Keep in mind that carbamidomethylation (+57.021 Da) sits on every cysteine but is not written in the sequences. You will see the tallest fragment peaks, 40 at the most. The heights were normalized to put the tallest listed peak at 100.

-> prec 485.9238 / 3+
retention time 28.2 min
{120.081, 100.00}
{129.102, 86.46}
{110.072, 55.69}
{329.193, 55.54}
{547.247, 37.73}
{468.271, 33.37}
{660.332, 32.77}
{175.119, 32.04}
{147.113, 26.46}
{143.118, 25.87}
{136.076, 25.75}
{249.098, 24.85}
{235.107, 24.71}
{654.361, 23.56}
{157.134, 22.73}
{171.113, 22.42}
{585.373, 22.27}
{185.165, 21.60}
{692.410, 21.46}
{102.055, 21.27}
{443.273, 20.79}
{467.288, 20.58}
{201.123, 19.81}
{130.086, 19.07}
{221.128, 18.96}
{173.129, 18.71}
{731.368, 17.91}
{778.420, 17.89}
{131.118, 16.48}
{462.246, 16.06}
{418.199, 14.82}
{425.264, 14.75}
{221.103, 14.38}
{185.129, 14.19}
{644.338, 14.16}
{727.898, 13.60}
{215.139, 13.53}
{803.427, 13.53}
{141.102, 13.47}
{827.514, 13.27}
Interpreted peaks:
175.119: y1 +R
692.410: y6
644.338: y11++
462.246: y12+++ +P
141.102: a2
102.055: E immonium
110.072: H immonium
120.081: F immonium
Best candidate: APEVETHSFLIGR (0.90)
Precursor mass error: -1.5 ppm
Intensity explained: 26%
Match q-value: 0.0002
Source protein: FERM domain-containing protein (PMEA_00003672, A0AAU9WAT4)
Location: 761-773
Order not fixed by the main ion series: E3-H7, S8-G12

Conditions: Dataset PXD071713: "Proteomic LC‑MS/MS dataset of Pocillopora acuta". The biological material was derived from Pocillopora acuta. Conditions of this sample: material: whole larvae (pool of 10); time: planula larva. The protease used was trypsin. Recorded with HCD fragmentation (instrument: Q Exactive HF).